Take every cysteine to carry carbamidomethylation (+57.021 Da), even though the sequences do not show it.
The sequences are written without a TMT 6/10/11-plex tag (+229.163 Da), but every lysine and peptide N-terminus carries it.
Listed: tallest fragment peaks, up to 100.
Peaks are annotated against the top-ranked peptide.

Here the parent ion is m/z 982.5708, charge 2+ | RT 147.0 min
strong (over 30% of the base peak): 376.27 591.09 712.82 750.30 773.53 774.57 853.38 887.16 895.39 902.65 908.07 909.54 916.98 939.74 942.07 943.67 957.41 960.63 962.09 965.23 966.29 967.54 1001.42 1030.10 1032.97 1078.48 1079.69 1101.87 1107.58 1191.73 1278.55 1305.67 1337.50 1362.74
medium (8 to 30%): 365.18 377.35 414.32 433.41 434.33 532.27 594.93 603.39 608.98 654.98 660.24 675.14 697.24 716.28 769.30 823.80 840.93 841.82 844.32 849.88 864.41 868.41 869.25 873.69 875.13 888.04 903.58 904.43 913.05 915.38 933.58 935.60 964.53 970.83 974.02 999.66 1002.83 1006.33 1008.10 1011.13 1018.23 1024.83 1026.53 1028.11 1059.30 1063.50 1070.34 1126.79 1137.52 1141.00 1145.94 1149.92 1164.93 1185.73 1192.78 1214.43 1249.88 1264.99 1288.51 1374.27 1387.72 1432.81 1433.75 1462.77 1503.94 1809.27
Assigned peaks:
1191.73	b8+
965.23	b6+
773.53	y6+
1078.48	b7+
966.29	b6+ isotope
774.57	y6+ isotope
376.27	y1+
591.09	b3+
864.41	b5+
603.39	y4+
1192.78	b8+ isotope
433.41	y2+
999.66	y8+
532.27	y3+
716.28	y5+
1432.81	b11+
Likeliest peptide: TMECITLIGLAVGK (99%)
Modifications: only the fixed ones | Formula: C81[13C]8H156N18[15N]2O24S2 | Bond coverage: 10 of 13 | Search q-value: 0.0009 | From protein: Ran-binding protein 6 (PAPYR_8082, A0ABQ8UEQ8) | Order not fixed by the main ion series: T1-E3, C4-I5

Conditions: Organism: Paratrimastix pyriformis. Recorded for this sample: material: cells; tmt channels: differential centrifugation subcellular fractions (LOPIT). Digest: trypsin. Instrument: Orbitrap Fusion, CID. Fragment tolerance: 0.5 m/z.